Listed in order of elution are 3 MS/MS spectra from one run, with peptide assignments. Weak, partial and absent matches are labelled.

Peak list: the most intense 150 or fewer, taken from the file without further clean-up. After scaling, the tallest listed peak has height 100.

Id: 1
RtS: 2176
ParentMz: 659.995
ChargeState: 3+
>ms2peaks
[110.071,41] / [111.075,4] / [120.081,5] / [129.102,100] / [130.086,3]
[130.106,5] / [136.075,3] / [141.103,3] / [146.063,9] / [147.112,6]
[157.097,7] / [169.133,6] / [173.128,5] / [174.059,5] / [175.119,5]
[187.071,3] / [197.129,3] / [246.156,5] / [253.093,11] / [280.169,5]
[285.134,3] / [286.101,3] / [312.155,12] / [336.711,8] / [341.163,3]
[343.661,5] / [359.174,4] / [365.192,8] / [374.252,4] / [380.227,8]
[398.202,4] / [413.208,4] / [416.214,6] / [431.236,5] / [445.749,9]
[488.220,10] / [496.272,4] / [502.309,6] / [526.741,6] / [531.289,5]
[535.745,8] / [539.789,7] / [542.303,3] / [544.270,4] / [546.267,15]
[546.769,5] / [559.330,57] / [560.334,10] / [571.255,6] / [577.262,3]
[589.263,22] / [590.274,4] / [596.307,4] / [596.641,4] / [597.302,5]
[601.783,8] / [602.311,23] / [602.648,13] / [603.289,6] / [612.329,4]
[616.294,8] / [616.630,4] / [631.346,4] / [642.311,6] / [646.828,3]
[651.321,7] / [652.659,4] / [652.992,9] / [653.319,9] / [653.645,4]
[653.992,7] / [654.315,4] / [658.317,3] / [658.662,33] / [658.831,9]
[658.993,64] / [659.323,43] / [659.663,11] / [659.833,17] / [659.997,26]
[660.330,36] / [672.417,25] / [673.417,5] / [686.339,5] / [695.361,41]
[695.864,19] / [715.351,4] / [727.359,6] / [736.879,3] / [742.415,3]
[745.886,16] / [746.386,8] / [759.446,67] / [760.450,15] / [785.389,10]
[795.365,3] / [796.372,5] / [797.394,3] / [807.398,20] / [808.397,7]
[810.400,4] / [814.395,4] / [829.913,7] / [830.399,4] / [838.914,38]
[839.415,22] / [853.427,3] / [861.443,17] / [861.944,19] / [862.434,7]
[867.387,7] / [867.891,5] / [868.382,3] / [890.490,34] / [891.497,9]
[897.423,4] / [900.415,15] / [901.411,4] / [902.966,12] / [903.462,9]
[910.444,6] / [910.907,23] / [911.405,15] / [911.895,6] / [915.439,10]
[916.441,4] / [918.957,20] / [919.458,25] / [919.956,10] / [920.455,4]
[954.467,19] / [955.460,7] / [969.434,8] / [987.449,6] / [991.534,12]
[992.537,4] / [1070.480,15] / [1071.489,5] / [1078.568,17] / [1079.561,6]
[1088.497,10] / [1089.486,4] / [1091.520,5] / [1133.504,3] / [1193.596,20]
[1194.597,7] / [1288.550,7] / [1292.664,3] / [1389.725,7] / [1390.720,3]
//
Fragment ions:
147.112 → y1 +K
374.252 → y3 +AR
502.309 → y4 +Q
559.330 → y5 +G
280.169 → y5^2
672.417 → y6 +I
336.711 → y6^2
759.446 → y7 +S
380.227 → y7^2
890.490 → y8 +M
445.749 → y8^2
991.534 → y9 +T
496.272 → y9^2
1078.568 → y10 +S
539.789 → y10^2
900.415 → b8
987.449 → b9 +S
1088.497 → b10 +T
129.102 → y1-18
130.086 → y1-17
542.303 → y5-17
742.415 → y7-17
736.879 → y14-17^2
829.913 → y16-17^2
285.134 → b2-18
969.434 → b9-18
1070.480 → b10-18
535.745 → b10-18^2
1288.550 → b12-18
659.997 → precursor^3
398.202 → int. PVNS
416.214 → int. KGET
130.106 → y1-18 iso1
560.334 → y5 iso1
660.330 → precursor^3 iso1
673.417 → y6 iso1
760.450 → y7 iso1
891.497 → y8 iso1
901.411 → b8 iso1
992.537 → y9 iso1
1071.489 → b10-18 iso1
Top candidate: [+43.0058]-MKGETPVNSTMSIGQARK, 80% or anything else, 20%

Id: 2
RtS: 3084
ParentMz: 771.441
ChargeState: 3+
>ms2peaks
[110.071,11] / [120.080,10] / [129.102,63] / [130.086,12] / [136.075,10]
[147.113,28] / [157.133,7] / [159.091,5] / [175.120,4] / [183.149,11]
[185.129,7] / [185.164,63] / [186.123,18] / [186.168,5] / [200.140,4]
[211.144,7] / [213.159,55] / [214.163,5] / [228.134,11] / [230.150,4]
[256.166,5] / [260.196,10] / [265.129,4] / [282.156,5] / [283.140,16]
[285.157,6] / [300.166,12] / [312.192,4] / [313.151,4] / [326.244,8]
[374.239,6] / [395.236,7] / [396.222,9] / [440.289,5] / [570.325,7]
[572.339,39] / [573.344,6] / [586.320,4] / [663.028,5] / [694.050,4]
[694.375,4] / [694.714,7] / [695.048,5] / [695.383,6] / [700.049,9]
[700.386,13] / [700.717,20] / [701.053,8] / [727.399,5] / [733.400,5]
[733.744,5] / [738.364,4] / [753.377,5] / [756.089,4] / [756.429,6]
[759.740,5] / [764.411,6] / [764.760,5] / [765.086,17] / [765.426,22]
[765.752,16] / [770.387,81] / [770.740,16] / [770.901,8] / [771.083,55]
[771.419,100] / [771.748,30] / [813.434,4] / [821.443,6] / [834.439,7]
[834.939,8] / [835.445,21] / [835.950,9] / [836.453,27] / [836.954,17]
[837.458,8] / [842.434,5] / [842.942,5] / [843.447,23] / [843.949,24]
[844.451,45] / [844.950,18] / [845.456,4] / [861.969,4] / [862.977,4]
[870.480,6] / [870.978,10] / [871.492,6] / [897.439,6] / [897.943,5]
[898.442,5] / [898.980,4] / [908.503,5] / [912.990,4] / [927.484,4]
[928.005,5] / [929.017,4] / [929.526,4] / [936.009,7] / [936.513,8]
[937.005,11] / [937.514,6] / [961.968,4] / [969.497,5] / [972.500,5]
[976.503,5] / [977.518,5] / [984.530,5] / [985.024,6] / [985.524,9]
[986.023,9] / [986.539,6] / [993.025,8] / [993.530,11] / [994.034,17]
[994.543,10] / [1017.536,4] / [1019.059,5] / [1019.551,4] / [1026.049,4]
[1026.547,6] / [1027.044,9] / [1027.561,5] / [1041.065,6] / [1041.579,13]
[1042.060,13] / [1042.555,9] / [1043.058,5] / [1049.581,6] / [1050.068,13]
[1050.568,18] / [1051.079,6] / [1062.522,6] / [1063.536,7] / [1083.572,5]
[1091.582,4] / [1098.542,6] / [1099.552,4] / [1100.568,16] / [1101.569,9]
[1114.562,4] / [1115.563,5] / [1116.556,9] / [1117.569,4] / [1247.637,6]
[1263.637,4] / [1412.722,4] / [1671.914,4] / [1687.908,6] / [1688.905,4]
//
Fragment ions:
147.113 → y1 +K
260.196 → y2 +I
374.239 → y3 +N
572.339 → y5 +PT
972.500 → y8 +ERD
1100.568 → y9 +Q
1247.637 → y10 +F
1687.908 → y14
844.451 → y14^2
908.503 → y15^2 +K
937.005 → y16^2 +G
994.034 → y17^2 +N
663.028 → y17^3
1050.568 → y18^2 +I
700.717 → y18^3
733.744 → y19^3 +V
213.159 → b2 +LV
326.244 → b3 +I
440.289 → b4 +N
870.978 → b15^2
1027.044 → b18^2 +PTN
129.102 → y1-18
130.086 → y1-17
835.445 → y14-18^2
928.005 → y16-18^2
985.524 → y17-17^2
1041.579 → y18-18^2
1042.060 → y18-17^2
1091.582 → y19-17^2
861.969 → b15-18^2
185.164 → a2
186.123 → int. GK
200.140 → int. IN-28
228.134 → int. IN
285.157 → int. ING
300.166 → int. NGK
313.151 → int. PTN
120.080 → imm(F)
186.168 → a2 iso1
214.163 → b2 iso1
573.344 → y5 iso1
701.053 → y18^3 iso1
835.950 → y14-18^2 iso1
844.950 → y14^2 iso1
845.456 → y14^2 iso2
937.514 → y16^2 iso1
986.023 → y17-17^2 iso1
994.543 → y17^2 iso1
1042.555 → y18-17^2 iso1
1043.058 → y18-17^2 iso2
1101.569 → y9 iso1
1688.905 → y14 iso1
Top candidate: LVINGKP[+15.9949]ITIFQERDPTNIK, 65% or anything else, 35%

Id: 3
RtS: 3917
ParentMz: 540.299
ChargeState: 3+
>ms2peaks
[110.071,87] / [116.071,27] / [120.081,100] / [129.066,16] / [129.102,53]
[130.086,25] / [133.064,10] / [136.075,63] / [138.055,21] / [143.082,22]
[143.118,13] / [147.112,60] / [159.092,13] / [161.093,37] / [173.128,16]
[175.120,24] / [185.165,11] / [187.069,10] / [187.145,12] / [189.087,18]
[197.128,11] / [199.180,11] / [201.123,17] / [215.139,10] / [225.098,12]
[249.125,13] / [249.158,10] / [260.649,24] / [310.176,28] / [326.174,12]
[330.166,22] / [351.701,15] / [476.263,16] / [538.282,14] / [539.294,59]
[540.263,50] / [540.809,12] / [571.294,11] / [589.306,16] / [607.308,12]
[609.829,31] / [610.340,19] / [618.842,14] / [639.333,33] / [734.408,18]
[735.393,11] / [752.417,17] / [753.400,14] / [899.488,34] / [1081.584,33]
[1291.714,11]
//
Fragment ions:
147.112 → y1 +K
310.176 → y2 +Y
538.282 → y4 +DL
639.333 → y5 +T
752.417 → y6 +L
899.488 → y7 +F
609.829 → y10^2 +HS[-18.0106]L
189.087 → b2 +ST
607.308 → b6
1081.584 → b10
129.102 → y1-18
130.086 → y1-17
734.408 → y6-18
735.393 → y6-17
260.649 → b5-18^2
589.306 → b6-18
351.701 → b7-18^2
1291.714 → b12-18
161.093 → a2
187.145 → int. TL-28
197.128 → int. TL-18
215.139 → int. TL
330.166 → int. LTD
110.071 → imm(H)
120.081 → imm(F)
136.075 → imm(Y)
Top candidate: STLVHS[-18.0106]LFLTDLYK, 90%
Modifications: dehydration on S6 | Formula: C77H119N17O21 | Monoisotopic mass: 1617.8766 Da

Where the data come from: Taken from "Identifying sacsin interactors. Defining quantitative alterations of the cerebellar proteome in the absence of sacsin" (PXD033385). Organisms in this study: Homo sapiens and Mus musculus. Mouse cerebellum lysed in 8 M urea, in-solution trypsin digestion, label-free nLC-ESI-MS/MS on Orbitrap Exploris 480; sacsin immunoprecipitation eluates from differentiated SH-SY5Y cells analysed on Q Exactive HF. Sample conditions: strain: C57BL/6; material: cerebellum; genotype: Sacs knockout; extract: whole tissue lysate (8 M urea); method: Orbitrap Exploris 480. Peptides were generated by digestion with trypsin. The technique used to fragment the peptides was HCD.